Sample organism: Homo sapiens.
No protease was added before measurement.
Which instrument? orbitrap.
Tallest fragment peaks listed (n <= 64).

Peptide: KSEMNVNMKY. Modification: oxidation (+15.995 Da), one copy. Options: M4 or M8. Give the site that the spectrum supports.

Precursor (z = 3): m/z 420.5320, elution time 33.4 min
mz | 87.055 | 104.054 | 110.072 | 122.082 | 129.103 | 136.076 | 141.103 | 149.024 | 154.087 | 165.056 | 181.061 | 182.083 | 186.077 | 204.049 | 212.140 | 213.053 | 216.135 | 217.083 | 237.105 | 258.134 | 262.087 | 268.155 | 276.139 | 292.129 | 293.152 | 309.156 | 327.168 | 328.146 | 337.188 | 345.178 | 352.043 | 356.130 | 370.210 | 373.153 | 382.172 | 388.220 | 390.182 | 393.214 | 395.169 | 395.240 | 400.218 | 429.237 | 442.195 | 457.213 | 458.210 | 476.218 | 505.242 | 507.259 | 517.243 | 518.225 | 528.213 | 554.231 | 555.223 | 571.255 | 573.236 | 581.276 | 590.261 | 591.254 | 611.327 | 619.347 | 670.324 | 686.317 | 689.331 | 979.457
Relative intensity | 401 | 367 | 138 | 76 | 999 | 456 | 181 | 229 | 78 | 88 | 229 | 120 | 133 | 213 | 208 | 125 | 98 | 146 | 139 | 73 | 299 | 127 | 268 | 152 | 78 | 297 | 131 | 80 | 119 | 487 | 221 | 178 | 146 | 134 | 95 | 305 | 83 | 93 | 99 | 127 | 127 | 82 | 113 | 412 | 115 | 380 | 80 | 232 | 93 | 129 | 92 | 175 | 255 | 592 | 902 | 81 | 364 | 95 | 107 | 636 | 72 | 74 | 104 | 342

Agreement with y3 at 457.213, b4 at 476.218 and y4 at 571.255 is found for M8 but not for M4. Site assignment: M8 (KSEMNVNM[+15.9949]KY).

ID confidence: 99%
Fragment ions: 87.055 N immonium, 104.054 M immonium, 136.076 Y immonium, 182.083 y1, 216.135 b2, 293.152 y2-17, 327.168 b3-18, 345.178 b3, 390.182 internal-NM[+15.9949]K, 393.214 y3-64, 457.213 y3, 458.210 y7^2+, 476.218 b4, 507.259 y4-64, 554.231 y4-17, 571.255 y4, 573.236 b5-17, 590.261 b5, 670.324 y5, 689.331 b6